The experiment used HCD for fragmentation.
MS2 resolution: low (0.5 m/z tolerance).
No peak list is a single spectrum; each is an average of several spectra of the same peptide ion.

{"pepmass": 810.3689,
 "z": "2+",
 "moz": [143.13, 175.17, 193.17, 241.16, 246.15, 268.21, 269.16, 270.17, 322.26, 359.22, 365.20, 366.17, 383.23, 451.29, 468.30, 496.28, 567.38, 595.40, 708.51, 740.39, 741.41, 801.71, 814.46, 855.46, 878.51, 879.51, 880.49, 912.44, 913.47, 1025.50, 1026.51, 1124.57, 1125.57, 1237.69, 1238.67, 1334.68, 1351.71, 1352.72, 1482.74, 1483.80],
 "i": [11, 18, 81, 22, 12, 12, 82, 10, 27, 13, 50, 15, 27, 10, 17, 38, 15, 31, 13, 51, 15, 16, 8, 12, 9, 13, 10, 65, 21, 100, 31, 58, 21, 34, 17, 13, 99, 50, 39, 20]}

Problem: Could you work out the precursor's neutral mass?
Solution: The neutral mass is 1618.723 Da, from (m/z − 1.00728) × 2.

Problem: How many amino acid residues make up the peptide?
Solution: 13 residues long.

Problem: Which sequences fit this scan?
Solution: HMNLVLGDC(cam)EEFR [99%]

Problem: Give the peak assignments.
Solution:
  175.17 y1+
  241.16 a2+
  269.16 b2+
  322.26 y2+
  365.20 b3-H2O+
  383.23 b3+
  451.29 y3+
  468.30 a4+
  496.28 b4+
  567.38 a5+
  595.40 b5+
  708.51 b6+
  740.39 y5+
  741.41 y5+ M+1
  801.71 precursor-H2O++
  855.46 y6+
  912.44 y7+
  913.47 y7+ M+1
  1025.50 y8+
  1026.51 y8+ M+1
  1124.57 y9+
  1125.57 y9+ M+1
  1237.69 y10+
  1238.67 y10+ M+1
  1334.68 y11-NH3+
  1351.71 y11+
  1352.72 y11+ M+1
  1482.74 y12+
  1483.80 y12+ M+1

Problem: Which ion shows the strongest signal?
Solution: m/z 1025.50 = y8+; the last 8 residues (LGDCEEFR), charge 1+.